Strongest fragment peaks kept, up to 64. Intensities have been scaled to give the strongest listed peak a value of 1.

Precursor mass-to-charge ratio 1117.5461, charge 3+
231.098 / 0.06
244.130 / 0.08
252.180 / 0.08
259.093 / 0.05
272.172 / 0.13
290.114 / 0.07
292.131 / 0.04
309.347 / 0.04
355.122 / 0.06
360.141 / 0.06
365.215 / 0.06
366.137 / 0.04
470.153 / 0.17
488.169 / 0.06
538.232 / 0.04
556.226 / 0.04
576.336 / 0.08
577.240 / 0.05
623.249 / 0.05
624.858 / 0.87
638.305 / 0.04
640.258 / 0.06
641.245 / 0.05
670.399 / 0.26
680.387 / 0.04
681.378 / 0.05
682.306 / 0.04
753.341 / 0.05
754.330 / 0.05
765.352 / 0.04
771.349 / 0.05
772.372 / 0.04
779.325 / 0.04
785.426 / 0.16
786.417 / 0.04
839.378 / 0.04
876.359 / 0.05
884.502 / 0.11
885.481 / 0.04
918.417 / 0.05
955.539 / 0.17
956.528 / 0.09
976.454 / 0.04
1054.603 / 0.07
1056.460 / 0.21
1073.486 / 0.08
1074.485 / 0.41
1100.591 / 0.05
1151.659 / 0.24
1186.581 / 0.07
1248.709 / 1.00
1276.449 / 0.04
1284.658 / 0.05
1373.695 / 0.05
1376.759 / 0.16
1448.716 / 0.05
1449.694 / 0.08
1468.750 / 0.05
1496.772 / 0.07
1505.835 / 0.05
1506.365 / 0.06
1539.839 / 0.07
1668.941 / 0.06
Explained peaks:
mz,ion
272.172,y_2 +PR
670.399,y_5 +GK(gg)V
785.426,y_6 +D
884.502,y_7 +V
955.539,y_8 +A
1054.603,y_9 +V
1151.659,y_10 +P
576.336,y_10++
1248.709,y_11 +P
624.858,y_11++
1376.759,y_12 +Q
1539.839,y_13 +Y
259.093,b_2 +EE
488.169,b_4 +ND
771.349,b_7 +LGL
918.417,b_8 +F
355.122,b_3-H2O
470.153,b_4-H2O
640.258,b_6-H2O
641.245,b_6-NH3
753.341,b_7-H2O
754.330,b_7-NH3
231.098,a_2
292.131,internal YQ
360.141,internal TEE
Suggested sequence: EENDLGLFGYWQTEEYQPPVAVDGK(gg)VPR
Assignment confidence: 0.90
PTMs: a diglycine remnant of ubiquitin on K25
Molecular formula: C151H220N38O49
Monoisotopic mass: 3349.5891 Da
Precursor mass error: +8.2 ppm
Share of listed intensity explained: 62%
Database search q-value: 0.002
Protein: DNA repair protein complementing XP-C cells (XPC, Q01831)
Species: Homo sapiens

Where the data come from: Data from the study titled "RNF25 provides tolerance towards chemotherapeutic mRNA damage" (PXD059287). The sample was obtained from Homo sapiens. Recorded for this sample: strain: HAP1; material: cells; dose: 5 µM; time: 4 hours; extract: diGly (ubiquitin remnant) peptide enrichment. The protease used was trypsin. Instrument used: Q Exactive Plus. Fragmentation used: HCD.